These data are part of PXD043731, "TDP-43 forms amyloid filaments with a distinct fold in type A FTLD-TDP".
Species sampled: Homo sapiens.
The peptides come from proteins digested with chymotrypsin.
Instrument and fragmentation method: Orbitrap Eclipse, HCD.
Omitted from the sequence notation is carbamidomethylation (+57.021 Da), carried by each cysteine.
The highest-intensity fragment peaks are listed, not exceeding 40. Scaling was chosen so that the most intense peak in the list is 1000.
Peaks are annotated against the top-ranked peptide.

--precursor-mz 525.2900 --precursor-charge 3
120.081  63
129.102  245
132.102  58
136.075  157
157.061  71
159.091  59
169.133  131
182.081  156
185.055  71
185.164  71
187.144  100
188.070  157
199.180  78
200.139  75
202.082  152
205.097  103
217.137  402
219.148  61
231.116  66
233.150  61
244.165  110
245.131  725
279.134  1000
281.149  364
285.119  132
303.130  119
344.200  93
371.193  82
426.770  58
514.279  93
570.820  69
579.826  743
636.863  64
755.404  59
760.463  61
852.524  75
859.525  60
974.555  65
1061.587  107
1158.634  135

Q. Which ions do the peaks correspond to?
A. {"y1 +L": 132.102, "y2 +T": 233.150, "y7": 760.463, "y8 +V": 859.525, "y9 +D": 974.555, "y10 +S": 1061.587, "y11 +P": 1158.634, "y11²⁺": 579.826, "b2 +SN": 202.082, "b3 +T": 303.130, "y11-H2O²⁺": 570.820, "b2-NH3": 185.055, "b3-H2O": 285.119}

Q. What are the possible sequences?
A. SNTLPSDVGRKSVTL
P(correct): 0.99
Not ruled out: nothing close

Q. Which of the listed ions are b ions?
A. b2 and b3.

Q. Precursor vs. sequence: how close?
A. Calculated m/z 525.2897 implies an error of +0.7 ppm.